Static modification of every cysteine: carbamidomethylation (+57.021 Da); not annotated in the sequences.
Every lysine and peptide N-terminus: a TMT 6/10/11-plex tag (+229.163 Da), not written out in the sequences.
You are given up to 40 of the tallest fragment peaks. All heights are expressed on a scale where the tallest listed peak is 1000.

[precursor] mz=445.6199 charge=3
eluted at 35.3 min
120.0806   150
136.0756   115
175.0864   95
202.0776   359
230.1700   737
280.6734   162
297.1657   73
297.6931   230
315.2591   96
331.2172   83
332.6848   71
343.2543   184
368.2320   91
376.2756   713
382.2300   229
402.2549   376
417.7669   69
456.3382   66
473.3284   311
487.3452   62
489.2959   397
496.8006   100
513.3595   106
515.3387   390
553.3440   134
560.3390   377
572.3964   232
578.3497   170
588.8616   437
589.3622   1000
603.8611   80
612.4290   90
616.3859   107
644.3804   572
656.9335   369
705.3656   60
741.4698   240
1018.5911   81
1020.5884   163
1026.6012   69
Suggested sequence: LIGVEVPK + a sodium ion in place of a proton (+21.982 Da) (site open)
Estimated confidence: 90%
Peak labels: y1+ at 376.2756, y2+ at 473.3284, y3+ at 572.3964, y7++ at 496.8006, b1+ at 343.2543, b2+ at 456.3382, b3+ at 513.3595, b4+ at 612.4290, a1+ at 315.2591, whole tag at 230.1700

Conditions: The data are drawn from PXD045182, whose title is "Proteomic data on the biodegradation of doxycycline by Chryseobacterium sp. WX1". Organism(s): Chryseobacterium sp. P567. Experimental condition: strain: WX1; material: cells; time: 24 h; medium: doxycycline degradation medium. Protease: trypsin. Mass spectrometer Orbitrap Exploris 480, fragmentation HCD.